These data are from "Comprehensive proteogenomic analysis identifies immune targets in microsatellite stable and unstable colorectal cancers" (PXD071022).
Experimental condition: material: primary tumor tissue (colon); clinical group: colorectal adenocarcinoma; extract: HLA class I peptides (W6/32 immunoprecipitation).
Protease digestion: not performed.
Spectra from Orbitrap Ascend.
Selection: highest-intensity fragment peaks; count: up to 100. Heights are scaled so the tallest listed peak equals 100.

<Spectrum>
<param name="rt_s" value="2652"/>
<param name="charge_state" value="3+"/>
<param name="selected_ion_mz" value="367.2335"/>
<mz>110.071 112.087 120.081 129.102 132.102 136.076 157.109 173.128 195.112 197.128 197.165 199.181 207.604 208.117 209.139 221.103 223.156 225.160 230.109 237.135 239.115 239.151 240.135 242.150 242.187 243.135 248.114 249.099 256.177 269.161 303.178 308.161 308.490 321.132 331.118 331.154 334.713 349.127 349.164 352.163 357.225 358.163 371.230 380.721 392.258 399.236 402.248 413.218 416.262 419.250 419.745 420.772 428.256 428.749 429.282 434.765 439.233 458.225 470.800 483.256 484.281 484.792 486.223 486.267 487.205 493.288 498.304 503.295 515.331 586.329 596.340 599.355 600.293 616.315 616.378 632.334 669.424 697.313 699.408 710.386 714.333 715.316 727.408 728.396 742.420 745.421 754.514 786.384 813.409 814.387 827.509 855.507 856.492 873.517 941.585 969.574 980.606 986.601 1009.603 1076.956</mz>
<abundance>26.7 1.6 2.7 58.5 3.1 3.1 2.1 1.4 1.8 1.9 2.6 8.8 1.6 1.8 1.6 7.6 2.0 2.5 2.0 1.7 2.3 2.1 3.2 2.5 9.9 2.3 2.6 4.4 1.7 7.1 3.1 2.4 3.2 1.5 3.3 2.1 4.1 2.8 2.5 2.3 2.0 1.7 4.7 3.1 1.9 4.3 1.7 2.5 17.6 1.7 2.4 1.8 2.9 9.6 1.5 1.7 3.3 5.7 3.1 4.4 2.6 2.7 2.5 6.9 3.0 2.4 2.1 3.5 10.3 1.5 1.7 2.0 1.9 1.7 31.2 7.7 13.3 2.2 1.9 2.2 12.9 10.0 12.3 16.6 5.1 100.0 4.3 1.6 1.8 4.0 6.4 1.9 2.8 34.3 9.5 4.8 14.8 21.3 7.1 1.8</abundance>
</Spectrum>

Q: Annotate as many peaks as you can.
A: 132.102 y1; 416.262 y3; 515.331 y4; 616.378 y5; 745.421 y6; 873.517 y7; 986.601 y8; 420.772 b7^2+; 242.150 y2-H2O; 243.135 y2-NH3; 399.236 y3-NH3; 498.304 y4-NH3; 599.355 y5-NH3; 727.408 y6-H2O; 728.396 y6-NH3; 855.507 y7-H2O; 856.492 y7-NH3; 428.256 y7-H2O^2+; 428.749 y7-NH3^2+; 969.574 y8-NH3; 199.181 a2; 242.187 int LK; 256.177 int VR; 357.225 int TVR; 371.230 int LKE; 486.267 int ETVR; 112.087 Imm-R-NH3

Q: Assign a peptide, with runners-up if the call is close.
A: ILKETVRQI, probability 99%

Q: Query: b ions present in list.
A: b7.

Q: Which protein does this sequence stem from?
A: Nuclear receptor coactivator 3 (NCOA3, Q9Y6Q9), residues 71 to 79.

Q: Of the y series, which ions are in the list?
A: y1, y3, y4, y5, y6, y7 and y8.